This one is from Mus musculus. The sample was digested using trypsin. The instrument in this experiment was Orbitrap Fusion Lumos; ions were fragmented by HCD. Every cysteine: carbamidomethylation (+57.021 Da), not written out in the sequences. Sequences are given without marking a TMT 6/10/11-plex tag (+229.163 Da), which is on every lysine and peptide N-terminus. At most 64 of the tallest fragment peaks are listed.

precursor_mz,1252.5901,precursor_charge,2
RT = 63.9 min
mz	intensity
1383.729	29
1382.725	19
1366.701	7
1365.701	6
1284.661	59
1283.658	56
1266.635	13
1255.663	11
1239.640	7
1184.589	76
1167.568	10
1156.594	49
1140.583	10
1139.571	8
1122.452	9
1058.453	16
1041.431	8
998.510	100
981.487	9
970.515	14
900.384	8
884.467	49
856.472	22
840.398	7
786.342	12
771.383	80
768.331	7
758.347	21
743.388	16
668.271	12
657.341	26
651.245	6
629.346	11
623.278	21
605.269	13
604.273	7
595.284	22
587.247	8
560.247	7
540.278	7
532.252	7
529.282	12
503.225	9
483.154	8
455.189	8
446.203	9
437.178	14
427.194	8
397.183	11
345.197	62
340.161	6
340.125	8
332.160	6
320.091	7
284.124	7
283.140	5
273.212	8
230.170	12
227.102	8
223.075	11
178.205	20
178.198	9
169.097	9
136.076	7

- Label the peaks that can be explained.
  223.075 -> y2 +GM[+15.9949] | 668.271 -> y6 | 1122.452 -> y12 | 345.197 -> b1 +D | 529.282 -> b3 +PS | 657.341 -> b4 +Q | 771.383 -> b5 +N | 884.467 -> b6 +I | 998.510 -> b7 +N | 1184.589 -> b8 +W | 1283.658 -> b9 +V | 1382.725 -> b10 +V | 320.091 -> y3-NH3 | 483.154 -> y4-NH3 | 604.273 -> y6-CH4SO | 651.245 -> y6-NH3 | 1058.453 -> y12-CH4SO | 981.487 -> b7-NH3 | 1167.568 -> b8-NH3 | 1266.635 -> b9-NH3 | 1365.701 -> b10-NH3 | 629.346 -> a4 | 743.388 -> a5 | 856.472 -> a6 | 970.515 -> a7 | 1156.594 -> a8 | 1255.663 -> a9 | 169.097 -> internal PA | 227.102 -> internal PE | 283.140 -> internal GGPA | 284.124 -> internal PEG | 332.160 -> internal PAY | 427.194 -> internal PSQN | 446.203 -> internal PAYN | 455.189 -> internal PEGGGG | 503.225 -> internal PAYNG | 540.278 -> internal PSQNI | 136.076 -> imm Y | 230.170 -> whole tag | 1284.661 -> b9 13C | 1366.701 -> b10-NH3 13C | 1383.729 -> b10 13C

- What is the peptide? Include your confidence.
  DPSQNINWVVPEGGGGPAYNGM[+15.9949] (99%)

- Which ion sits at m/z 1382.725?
  The signal at m/z 1382.725 corresponds to b10, namely the first 10 residues (DPSQNINWVV), charge 1+.

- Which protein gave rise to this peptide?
  Electron transfer flavoprotein-ubiquinone oxidoreductase, mitochondrial (Etfdh, Q921G7), residues 595 to 616.